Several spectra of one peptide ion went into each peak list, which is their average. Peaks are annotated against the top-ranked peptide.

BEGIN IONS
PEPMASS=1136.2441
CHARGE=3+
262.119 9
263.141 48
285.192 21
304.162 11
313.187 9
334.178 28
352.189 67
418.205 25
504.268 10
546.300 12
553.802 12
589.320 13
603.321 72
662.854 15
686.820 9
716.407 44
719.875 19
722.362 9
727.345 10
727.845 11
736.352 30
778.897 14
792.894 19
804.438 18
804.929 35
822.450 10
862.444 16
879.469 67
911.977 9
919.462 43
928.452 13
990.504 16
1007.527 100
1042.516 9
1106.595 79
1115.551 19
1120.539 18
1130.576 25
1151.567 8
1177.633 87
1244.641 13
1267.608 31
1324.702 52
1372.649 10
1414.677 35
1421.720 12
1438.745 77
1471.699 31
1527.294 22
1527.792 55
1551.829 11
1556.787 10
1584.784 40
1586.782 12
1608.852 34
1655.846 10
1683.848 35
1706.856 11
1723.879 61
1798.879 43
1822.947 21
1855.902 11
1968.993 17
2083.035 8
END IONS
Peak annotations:
304.162,y2 +ER
418.205,y3 +N
546.300,y4 +K
603.321,y5 +G
716.407,y6 +L
879.469,y7 +Y
1007.527,y8 +Q
504.268,y8(2+)
1106.595,y9 +V
553.802,y9(2+)
1177.633,y10 +A
589.320,y10(2+)
1324.702,y11 +F
662.854,y11(2+)
1438.745,y12 +N
719.875,y12(2+)
1551.829,y13 +L
1608.852,y14 +G
804.929,y14(2+)
1723.879,y15 +D
862.444,y15(2+)
1822.947,y16 +V
911.977,y16(2+)
1244.641,y22(2+)
313.187,b4
804.438,b8
919.462,b9 +N[Deamidated]
1120.539,b11 +SN
1267.608,b12 +F
1414.677,b13 +F
1471.699,b14 +G
736.352,b14(2+)
1584.784,b15 +L
792.894,b15(2+)
1683.848,b16 +V
1798.879,b17 +D
1855.902,b18 +G
928.452,b18(2+)
1968.993,b19 +L
2083.035,b20 +N
1115.551,b21(2+) +F
990.504,y8-17
1421.720,y12-17
1706.856,y15-17
727.345,b14-18(2+)
727.845,b14-17(2+)
285.192,a4
1556.787,a15
1655.846,a16
1130.576,prec-17(3+)
262.119,internal-NF
334.178,internal-YLG
Likeliest peptide: VGGVATYRN[Deamidated]SNFFGLVDGLNFAVQYLGKNER (95%)
Modified residues: deamidation on N9
Chemical formula: C154H232N42O46
Share of listed intensity explained: 85%
Cleavages seen: 22 of 30
Source protein: Outer membrane porin F (ompF, P02931)

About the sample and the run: Origin (species): Escherichia coli. Peptides were fragmented with HCD.